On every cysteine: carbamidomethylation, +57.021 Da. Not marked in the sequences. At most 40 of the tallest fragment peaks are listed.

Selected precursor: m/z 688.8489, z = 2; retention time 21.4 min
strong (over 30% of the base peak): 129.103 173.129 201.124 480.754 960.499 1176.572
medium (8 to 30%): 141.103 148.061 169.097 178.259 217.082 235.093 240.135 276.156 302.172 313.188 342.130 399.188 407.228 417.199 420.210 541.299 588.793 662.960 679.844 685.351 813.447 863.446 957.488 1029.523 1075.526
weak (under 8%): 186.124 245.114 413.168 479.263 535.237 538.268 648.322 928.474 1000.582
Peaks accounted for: 148.061 (y1) | 276.156 (y2) | 420.210 (y4) | 535.237 (y5) | 648.322 (y6) | 863.446 (y8) | 960.499 (y9) | 480.754 (y9++) | 1075.526 (y10) | 538.268 (y10++) | 1176.572 (y11) | 588.793 (y11++) | 201.124 (b2) | 302.172 (b3) | 417.199 (b4) | 957.488 (b9) | 399.188 (b4-H2O) | 173.129 (a2) | 679.844 (precursor-H2O++) | 186.124 (int. GK) | 217.082 (int. TD) | 313.188 (int. PSK) | 541.299 (int. PSKLD)
Plausible peptides: {"SLTDPSKLDSGKE": "99%"}
PTMs: none
Intensity explained: 66%
Backbone bonds with an ion: 9 of 12
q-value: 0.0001
Precursor neutral mass: 1375.683 Da

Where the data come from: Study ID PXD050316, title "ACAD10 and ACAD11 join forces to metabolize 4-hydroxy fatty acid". Source organism: Homo sapiens. The digest was prepared with Glu-C. The peptide ions were fragmented by HCD; the mass spectrometer was Orbitrap Fusion Lumos.